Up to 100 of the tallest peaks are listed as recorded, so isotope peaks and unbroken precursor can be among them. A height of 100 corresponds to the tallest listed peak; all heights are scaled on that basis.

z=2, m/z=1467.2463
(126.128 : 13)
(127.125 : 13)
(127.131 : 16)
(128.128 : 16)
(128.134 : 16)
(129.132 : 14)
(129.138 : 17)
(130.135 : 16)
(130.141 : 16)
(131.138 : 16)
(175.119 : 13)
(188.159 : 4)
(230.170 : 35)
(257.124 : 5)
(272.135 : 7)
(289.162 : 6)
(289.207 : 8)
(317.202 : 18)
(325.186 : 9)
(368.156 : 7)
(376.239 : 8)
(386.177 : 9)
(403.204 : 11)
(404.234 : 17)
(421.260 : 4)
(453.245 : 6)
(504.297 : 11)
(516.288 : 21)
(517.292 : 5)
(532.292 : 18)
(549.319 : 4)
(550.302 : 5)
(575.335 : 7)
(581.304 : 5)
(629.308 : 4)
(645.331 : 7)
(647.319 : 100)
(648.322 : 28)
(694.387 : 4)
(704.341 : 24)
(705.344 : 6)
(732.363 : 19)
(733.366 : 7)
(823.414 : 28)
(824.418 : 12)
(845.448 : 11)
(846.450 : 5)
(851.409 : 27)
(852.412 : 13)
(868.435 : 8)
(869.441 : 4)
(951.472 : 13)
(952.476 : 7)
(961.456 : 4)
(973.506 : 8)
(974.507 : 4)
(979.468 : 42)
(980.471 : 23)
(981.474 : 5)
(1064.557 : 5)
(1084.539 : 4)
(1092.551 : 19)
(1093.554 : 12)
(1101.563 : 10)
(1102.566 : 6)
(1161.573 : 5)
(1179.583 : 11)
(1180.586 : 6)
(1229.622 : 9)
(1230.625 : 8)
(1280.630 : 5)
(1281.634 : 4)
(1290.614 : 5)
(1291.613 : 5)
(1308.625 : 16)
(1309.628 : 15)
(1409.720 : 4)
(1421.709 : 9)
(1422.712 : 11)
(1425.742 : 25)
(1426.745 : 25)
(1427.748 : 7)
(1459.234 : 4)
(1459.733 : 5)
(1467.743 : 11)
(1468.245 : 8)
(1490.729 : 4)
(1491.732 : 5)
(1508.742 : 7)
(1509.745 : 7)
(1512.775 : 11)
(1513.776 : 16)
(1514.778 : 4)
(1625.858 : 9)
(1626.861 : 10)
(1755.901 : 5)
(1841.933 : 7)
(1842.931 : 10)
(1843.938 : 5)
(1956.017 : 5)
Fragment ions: 175.119 = y1 +R, 289.162 = y2 +N, 403.204 = y3 +N, 516.288 = y4 +I, 645.331 = y5 +E, 732.363 = y6 +S, 845.448 = y7 +L, 973.506 = y8 +Q, 1101.563 = y9 +Q, 1229.622 = y10 +Q, 1425.742 = y12 +PV, 1512.775 = y13 +S, 1625.858 = y14 +L, 1841.933 = y16 +SE, 317.202 = b1 +(tmt)-S, 404.234 = b2 +S, 532.292 = b3 +Q, 647.319 = b4 +D, 704.341 = b5 +G, 851.409 = b6 +F, 979.468 = b7 +Q, 1092.551 = b8 +L, 1179.583 = b9 +S, 1308.625 = b10 +E, 1421.709 = b11 +L, 1508.742 = b12 +S, 272.135 = y2-NH3, 386.177 = y3-NH3, 1084.539 = y9-NH3, 629.308 = b4-H2O, 961.456 = b7-H2O, 1161.573 = b9-H2O, 1290.614 = b10-H2O, 1490.729 = b12-H2O, 289.207 = a1, 376.239 = a2, 504.297 = a3, 823.414 = a6, 951.472 = a7, 1064.557 = a8, 1280.630 = a10, 257.124 = QQ internal, 325.186 = PVQ internal, 453.245 = PVQQ internal, 581.304 = PVQQQ internal, 694.387 = PVQQQL internal, 230.170 = whole tag, 126.128 = reporter ion, 127.125 = reporter ion, 127.131 = reporter ion, 128.128 = reporter ion, 128.134 = reporter ion, 129.132 = reporter ion, 129.138 = reporter ion, 130.135 = reporter ion, 130.141 = reporter ion, 131.138 = reporter ion, 517.292 = y4 iso1, 648.322 = b4 iso1, 705.344 = b5 iso1, 733.366 = y6 iso1, 824.418 = a6 iso1, 846.450 = y7 iso1, 852.412 = b6 iso1, 952.476 = a7 iso1, 974.507 = y8 iso1, 980.471 = b7 iso1, 981.474 = b7 iso2, 1093.554 = b8 iso1, 1102.566 = y9 iso1, 1180.586 = b9 iso1, 1230.625 = y10 iso1, 1281.634 = a10 iso1, 1291.613 = b10-H2O iso1, 1309.628 = b10 iso1, 1422.712 = b11 iso1, 1426.745 = y12 iso1, 1427.748 = y12 iso2, 1491.732 = b12-H2O iso1, 1509.745 = b12 iso1, 1513.776 = y13 iso1, 1514.778 = y13 iso2, 1626.861 = y14 iso1, 1842.931 = y16 iso1, 1843.938 = y16 iso2
Ranked matches:
  (tmt)-SSQDGFQLSELSPVQQQLSEINNR - very high, 99%
PTMs: a TMT 6/10/11-plex tag on the N-terminus
Formula: C121[13C]4H202N35[15N]O45
Theoretical neutral mass: 2932.4729 Da
Mass error: +1.7 ppm
Protein: Short stop, isoform H (shot, A1Z9J3)
Protein positions: 5645-5668
Organism: Drosophila melanogaster

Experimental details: Sample organism: Drosophila melanogaster. Sample conditions: run type: fraction series; strain: w1118; material: thorax (skeletal muscle), male; mixed conditions: age 1 week and 8 weeks; fraction: 14. Proteins were proteolysed with trypsin. The spectra come from Orbitrap Fusion, and fragmentation was by HCD.